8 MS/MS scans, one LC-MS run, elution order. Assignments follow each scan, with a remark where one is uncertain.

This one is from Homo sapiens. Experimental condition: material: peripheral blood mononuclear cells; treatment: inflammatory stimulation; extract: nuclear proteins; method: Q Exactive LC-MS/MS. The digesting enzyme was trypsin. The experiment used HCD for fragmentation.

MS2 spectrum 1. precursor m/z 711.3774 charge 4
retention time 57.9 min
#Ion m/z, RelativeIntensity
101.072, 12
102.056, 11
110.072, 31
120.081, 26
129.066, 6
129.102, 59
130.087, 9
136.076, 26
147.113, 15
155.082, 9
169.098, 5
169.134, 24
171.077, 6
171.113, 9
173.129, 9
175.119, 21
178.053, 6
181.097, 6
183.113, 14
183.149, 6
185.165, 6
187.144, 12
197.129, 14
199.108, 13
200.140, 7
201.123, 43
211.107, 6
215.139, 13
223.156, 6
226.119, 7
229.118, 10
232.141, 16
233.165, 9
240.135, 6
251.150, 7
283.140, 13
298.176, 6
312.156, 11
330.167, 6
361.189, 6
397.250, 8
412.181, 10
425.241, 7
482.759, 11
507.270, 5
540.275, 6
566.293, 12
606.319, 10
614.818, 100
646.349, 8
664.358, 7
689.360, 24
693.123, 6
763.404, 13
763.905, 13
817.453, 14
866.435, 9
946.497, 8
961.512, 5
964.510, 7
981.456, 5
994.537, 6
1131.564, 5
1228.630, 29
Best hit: EVTIAKADTTSTVTPVPGQEKGSALEGR (high)
Monoisotopic mass: 2841.4720 Da | Residues whose order the peaks leave open: E1-V2, I4-V13, T14-P15, G18-Q19, G22-L25
Interpreted peaks: 614.818 is y12^2+; 201.123 is a2; 1228.630 is y12; 689.360 is y7; 169.134 is int(PV-CO); 175.119 is y1; 232.141 is y2; 197.129 is int(PV); 817.453 is y8; 199.108 is int(TP); 763.905 is y15^2+ 13C; 763.404 is y15^2+; 215.139 is int(TI); 283.140 is int(PGQ); 566.293 is y11^2+; 187.144 is int(TI-CO); 101.072 is Imm-Q; 102.056 is a1; 312.156 is b3-H2O; 412.181 is int(PGQE); 229.118 is b2; 155.082 is int(PG); 171.113 is int(TP-CO); 946.497 is y9; 664.358 is y13^2+; 425.241 is b4-H2O; 200.140 is int(AK); 298.176 is int(VTP); 211.107 is b2-H2O; 181.097 is y3^2+; 540.275 is int(PGQEK); 330.167 is b3

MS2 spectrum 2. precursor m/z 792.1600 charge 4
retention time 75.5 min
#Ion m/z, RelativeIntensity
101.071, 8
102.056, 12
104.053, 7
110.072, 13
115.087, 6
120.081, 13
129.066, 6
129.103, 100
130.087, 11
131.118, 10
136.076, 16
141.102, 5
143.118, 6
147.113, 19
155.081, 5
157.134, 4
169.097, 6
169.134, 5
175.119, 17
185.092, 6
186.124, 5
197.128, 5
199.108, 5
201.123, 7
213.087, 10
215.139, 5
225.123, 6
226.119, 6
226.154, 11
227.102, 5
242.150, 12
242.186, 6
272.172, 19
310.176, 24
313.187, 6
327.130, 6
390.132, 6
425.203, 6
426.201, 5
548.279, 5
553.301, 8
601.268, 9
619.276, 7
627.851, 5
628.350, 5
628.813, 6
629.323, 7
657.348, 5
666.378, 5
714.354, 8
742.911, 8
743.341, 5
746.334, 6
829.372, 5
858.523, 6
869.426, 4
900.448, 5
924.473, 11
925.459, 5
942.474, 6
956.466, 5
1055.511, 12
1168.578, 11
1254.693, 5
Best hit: KLETTKKPDNVPKC[Carbamidomethyl]DEILMEEIKDYK with an M+1 precursor (high); or KLETTKKPDN[Deamidated]VPKC[Carbamidomethyl]DEILMEEIKDYK (very low)
Monoisotopic mass: 3163.6145 Da | Residues whose order the peaks leave open: K1-L2, E3-V11, P12-E16
Interpreted peaks, assuming the first: 129.103 is y1-H2O; 310.176 is y2; 147.113 is y1; 136.076 is Imm-Y; 1055.511 is y8; 102.056 is Imm-E; 924.473 is y7; 1168.578 is y9; 130.087 is y1-NH3; 553.301 is y4; 104.053 is Imm-M; 425.203 is y3; 327.130 is int(PDN); 390.132 is int(MEE); 242.186 is b2; 942.474 is b16^2+; 666.378 is y5; 426.201 is int(PDNV); 743.341 is int(PKC[Carbamidomethyl]DEI); 628.350 is b11^2+ 13C; 627.851 is b11^2+; 1254.693 is b11

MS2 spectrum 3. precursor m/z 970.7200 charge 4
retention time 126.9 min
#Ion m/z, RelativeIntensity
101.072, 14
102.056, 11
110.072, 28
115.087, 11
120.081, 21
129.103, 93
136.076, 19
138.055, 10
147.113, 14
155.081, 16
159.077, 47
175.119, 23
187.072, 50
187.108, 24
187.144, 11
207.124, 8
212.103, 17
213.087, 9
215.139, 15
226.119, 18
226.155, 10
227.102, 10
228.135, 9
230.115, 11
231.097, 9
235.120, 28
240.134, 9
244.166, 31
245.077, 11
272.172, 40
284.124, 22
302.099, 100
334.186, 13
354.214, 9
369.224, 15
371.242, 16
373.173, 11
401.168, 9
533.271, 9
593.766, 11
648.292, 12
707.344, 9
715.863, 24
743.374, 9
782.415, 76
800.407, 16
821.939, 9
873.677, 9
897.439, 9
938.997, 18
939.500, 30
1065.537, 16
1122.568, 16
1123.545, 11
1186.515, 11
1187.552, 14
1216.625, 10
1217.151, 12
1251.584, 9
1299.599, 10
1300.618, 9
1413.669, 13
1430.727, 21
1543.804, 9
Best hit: DADVEDEDTEEAKTLIVEPHVIPNRGPYPYNQPK with an M+1 precursor (high)
Monoisotopic mass: 3877.8646 Da | Residues whose order the peaks leave open: D1-A2, E5-E18, P19-H20, P23-Q32
Interpreted peaks: 302.099 is b3; 129.103 is y1-H2O; 187.072 is b2; 159.077 is a2; 244.166 is y2; 939.500 is y16^2+ 13C; 110.072 is Imm-H; 715.863 is y12^2+; 1430.727 is y12; 136.076 is Imm-Y; 938.997 is y16^2+; 147.113 is y1; 101.072 is Imm-Q; 334.186 is int(PHV); 102.056 is Imm-E; 373.173 is a4; 226.155 is y2-H2O; 401.168 is b4; 821.939 is y14^2+; 1543.804 is y13; 354.214 is y3-H2O; 707.344 is y12-NH3^2+

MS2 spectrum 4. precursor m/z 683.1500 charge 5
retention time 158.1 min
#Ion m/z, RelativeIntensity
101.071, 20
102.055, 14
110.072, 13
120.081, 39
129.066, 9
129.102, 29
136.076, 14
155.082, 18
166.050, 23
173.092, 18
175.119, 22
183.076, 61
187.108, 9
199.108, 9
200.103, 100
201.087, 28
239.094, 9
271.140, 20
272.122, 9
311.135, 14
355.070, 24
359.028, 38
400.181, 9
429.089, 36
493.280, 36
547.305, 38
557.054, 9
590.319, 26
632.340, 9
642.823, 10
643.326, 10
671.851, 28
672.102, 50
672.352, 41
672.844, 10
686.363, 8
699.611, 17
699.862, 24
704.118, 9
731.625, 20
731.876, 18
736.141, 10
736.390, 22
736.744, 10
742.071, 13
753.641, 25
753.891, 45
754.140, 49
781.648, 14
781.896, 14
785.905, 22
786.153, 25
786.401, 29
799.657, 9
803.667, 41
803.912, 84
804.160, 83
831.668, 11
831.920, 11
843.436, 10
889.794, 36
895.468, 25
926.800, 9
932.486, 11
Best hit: AQAEAQQPTFDALRDELRGAQEVGERLQQR with an M+1 precursor (high)
Monoisotopic mass: 3409.7087 Da | Residues whose order the peaks leave open: A1-Q2, A5-Q7, P8-D11, A12-D15, L17-E22, V23-Q29
Interpreted peaks: 200.103 is b2; 183.076 is b2-NH3; 120.081 is Imm-F; 547.305 is y14^3+; 493.280 is y8^2+; 590.319 is y15^3+; 895.468 is y23^3+; 175.119 is y1; 271.140 is b3; 101.071 is Imm-Q; 102.055 is Imm-E; 742.071 is y19^3+; 400.181 is b4; 272.122 is int(AEA)

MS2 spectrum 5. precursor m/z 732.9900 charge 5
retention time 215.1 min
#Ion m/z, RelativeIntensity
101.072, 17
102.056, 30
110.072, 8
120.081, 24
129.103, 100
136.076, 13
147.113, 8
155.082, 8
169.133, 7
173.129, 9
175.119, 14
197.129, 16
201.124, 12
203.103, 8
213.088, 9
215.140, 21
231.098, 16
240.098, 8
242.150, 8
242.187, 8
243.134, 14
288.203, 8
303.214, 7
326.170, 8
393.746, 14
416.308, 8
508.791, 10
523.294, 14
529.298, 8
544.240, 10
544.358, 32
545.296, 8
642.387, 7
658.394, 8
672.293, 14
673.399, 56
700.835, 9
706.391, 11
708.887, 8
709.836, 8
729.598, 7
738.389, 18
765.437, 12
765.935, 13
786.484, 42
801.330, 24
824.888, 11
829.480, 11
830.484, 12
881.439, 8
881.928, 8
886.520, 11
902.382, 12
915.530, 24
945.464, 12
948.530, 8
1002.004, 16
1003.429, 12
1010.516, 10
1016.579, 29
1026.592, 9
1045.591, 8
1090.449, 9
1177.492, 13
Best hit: EREEQETTSSKITELQLKLESALTELEQLRK with an M+1 precursor (moderate); or EREEQETTSSKITELQ[Deamidated]LKLESALTELEQLRK (very low)
Interpreted peaks, assuming the first: 129.103 is y1-H2O; 673.399 is y5; 786.484 is y6; 544.358 is y4; 102.056 is a1; 1016.579 is y8; 915.530 is y7; 801.330 is b6; 215.140 is int(IT); 101.072 is Imm-Q; 197.129 is int(IT-H2O); 1002.004 is b17^2+; 231.098 is int(ET); 243.134 is int(EL); 393.746 is y6^2+; 672.293 is b5; 765.935 is y13^2+ 13C; 1177.492 is b10; 765.437 is y13^2+; 1003.429 is b8; 945.464 is b16^2+; 902.382 is b7; 829.480 is y14^2+; 824.888 is b14^2+; 886.520 is y23^3+; 508.791 is y8^2+; 544.240 is b4; 213.088 is int(ET-H2O); 700.835 is b12-H2O^2+; 1090.449 is b9; 203.103 is int(TT); 709.836 is b12^2+; 242.187 is int(KI); 708.887 is y12^2+; 147.113 is y1; 881.439 is b15^2+; 242.150 is int(LQ); 303.214 is y2

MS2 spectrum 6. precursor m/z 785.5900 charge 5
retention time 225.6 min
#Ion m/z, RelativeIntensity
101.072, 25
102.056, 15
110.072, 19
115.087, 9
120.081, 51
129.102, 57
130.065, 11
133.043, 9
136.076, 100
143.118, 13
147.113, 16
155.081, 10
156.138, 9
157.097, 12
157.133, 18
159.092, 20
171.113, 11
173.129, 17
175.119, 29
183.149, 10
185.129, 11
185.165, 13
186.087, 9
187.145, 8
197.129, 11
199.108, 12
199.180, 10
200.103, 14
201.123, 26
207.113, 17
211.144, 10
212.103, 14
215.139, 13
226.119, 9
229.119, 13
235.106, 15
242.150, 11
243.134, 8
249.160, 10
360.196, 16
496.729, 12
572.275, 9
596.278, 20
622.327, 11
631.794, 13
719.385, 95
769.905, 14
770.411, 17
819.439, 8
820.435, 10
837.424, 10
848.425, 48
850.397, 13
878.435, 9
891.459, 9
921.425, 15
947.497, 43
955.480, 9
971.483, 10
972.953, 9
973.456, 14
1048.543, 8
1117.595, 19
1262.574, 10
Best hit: ALC[Carbamidomethyl]GFTEAAAQAAYLVGVSDPNSQAGQQGLVEPTQFAR with an M+1 precursor (low)
Interpreted peaks: 136.076 is Imm-Y; 719.385 is y6; 129.102 is int(VG-CO); 120.081 is Imm-F; 848.425 is y7; 947.497 is y8; 175.119 is y1; 201.123 is int(VE-CO); 101.072 is Imm-Q; 1117.595 is y10; 157.133 is a2; 207.113 is int(AY-CO); 360.196 is y6^2+; 921.425 is b9; 102.056 is Imm-E; 235.106 is int(AY); 200.103 is int(AQ); 212.103 is int(PN); 229.119 is int(VE); 143.118 is int(GL-CO); 199.108 is int(PT); 157.097 is int(VG); 171.113 is int(GL); 185.129 is b2; 622.327 is y5; 1262.574 is b13; 133.043 is Imm-C(cam); 955.480 is y18-H2O^2+; 186.087 is int(GQ)

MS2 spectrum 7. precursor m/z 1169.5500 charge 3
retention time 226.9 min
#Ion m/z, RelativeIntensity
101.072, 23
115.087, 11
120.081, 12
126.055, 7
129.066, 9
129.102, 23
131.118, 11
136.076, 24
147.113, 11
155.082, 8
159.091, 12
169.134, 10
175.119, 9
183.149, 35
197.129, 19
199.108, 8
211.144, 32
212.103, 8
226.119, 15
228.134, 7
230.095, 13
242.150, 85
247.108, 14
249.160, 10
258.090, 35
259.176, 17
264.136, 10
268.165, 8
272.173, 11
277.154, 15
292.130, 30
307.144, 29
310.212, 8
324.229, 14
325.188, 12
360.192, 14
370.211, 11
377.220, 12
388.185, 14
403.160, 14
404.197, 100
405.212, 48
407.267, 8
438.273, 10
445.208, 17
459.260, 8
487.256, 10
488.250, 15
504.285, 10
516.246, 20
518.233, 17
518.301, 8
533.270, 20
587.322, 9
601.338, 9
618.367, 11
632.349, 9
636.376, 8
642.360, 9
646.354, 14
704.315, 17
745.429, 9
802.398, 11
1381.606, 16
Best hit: GALQYLVPILTQTLTKQDEN[Deamidated]DDDDDWNPC[Carbamidomethyl]K (low); or GALQYLVPILTQTLTKQ[Deamidated]DENDDDDDWNPC[Carbamidomethyl]K (very low); or GALQYLVPILTQ[Deamidated]TLTKQDENDDDDDWNPC[Carbamidomethyl]K (very low)
Interpreted peaks, assuming the first: 404.197 is y3; 242.150 is b3; 405.212 is int(LQY); 307.144 is y2; 136.076 is Imm-Y; 129.102 is y1-H2O; 101.072 is a2; 533.270 is b5; 516.246 is b5-NH3; 704.315 is y5; 518.233 is y4; 1381.606 is y23^2+; 646.354 is b6; 324.229 is int(PIL); 159.091 is Imm-W; 370.211 is b4; 147.113 is y1; 504.285 is int(QYLV); 129.066 is b2; 745.429 is b7; 310.212 is int(LVP); 518.301 is int(LQYL)

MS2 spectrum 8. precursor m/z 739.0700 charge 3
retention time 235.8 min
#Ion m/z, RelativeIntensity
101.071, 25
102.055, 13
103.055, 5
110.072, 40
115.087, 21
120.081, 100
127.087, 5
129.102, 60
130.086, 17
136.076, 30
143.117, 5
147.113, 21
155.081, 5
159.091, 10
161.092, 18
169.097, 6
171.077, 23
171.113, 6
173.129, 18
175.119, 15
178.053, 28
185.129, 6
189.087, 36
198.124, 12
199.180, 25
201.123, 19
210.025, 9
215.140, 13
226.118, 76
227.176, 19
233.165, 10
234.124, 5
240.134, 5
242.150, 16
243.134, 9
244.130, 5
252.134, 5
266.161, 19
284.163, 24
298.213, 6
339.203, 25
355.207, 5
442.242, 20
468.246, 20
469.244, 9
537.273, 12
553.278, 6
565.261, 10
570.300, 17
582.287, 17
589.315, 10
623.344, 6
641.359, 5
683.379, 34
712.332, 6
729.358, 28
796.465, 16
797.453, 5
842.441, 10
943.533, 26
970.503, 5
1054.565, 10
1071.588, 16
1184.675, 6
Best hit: TSIPQLENFIQFLLQSAHK with an M+1 precursor (high)
Monoisotopic mass: 2213.1845 Da | Residues whose order the peaks leave open: T1-S2, I3-F9, A17-H18
Interpreted peaks: 120.081 is Imm-F; 129.102 is y1-H2O; 110.072 is Imm-H; 189.087 is b2; 683.379 is y6; 729.358 is int(PQLENF); 943.533 is y8; 101.071 is Imm-Q; 339.203 is int(IPQ); 284.163 is b3-H2O; 171.077 is b2-H2O; 147.113 is y1; 468.246 is int(PQLE); 442.242 is y4; 266.161 is y2-H2O; 161.092 is a2; 130.086 is y1-NH3; 570.300 is y5; 582.287 is int(PQLEN); 1071.588 is y9; 796.465 is y7; 102.055 is Imm-E; 1054.565 is y9-NH3; 553.278 is y5-NH3; 1184.675 is y10; 623.344 is b6-NH3; 355.207 is y3